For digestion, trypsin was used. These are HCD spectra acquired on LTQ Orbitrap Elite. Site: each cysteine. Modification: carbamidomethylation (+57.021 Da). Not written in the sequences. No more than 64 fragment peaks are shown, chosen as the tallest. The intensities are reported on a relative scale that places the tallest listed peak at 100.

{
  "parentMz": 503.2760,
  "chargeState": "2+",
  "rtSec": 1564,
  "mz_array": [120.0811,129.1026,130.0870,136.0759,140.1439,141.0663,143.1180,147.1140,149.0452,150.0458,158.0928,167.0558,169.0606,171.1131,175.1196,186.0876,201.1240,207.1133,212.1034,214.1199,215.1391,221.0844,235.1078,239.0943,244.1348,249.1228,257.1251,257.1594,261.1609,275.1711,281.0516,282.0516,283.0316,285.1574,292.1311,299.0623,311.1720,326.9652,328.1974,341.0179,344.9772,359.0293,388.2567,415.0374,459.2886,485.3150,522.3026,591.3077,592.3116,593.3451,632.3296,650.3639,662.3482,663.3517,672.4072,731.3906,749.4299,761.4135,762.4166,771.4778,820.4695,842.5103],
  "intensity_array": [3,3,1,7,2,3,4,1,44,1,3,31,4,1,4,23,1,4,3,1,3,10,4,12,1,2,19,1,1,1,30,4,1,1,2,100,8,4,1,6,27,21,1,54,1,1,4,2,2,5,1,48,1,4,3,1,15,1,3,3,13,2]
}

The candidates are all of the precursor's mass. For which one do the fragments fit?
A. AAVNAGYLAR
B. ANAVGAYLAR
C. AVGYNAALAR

B - ANAVGAYLAR.

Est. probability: 0.99
Fragment annotation:
175.1196  y1
522.3026  y4
593.3451  y5
650.3639  y6
749.4299  y7
820.4695  y8
186.0876  b2
257.1251  b3
169.0606  b2-NH3
158.0928  a2
285.1574  int. NAV
292.1311  int. GAY
136.0759  imm Y